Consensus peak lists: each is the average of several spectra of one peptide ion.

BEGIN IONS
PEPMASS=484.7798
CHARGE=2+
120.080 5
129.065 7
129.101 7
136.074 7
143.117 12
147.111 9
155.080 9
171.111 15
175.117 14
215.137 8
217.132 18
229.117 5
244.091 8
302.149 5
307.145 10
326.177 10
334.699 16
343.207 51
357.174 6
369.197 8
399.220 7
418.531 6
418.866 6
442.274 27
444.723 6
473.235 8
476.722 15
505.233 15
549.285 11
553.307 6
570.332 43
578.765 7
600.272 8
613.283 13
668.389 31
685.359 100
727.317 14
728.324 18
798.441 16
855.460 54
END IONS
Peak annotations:
m/z 175.117: y1
m/z 343.207: y3
m/z 442.274: y4
m/z 570.332: y5
m/z 685.359: y6
m/z 798.441: y7
m/z 855.460: y8
m/z 171.111: b2
m/z 399.220: b4
m/z 326.177: y3-17
m/z 553.307: y5-17
m/z 143.117: a2
m/z 229.117: ID internal
m/z 244.091: DQ internal
m/z 357.174: IDQ internal
Plausible peptides:
1) LGIDQVPAR (99%)
Elemental formula: C42H73N13O13
Calculated mass: 967.5451 Da
Matched intensity: 58%
Protein match: Protein TraW (traW, P18472)
Position in protein: 180-188
Order taken from the database: P7-A8

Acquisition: Organism of origin: Escherichia coli. The method of fragmentation was HCD.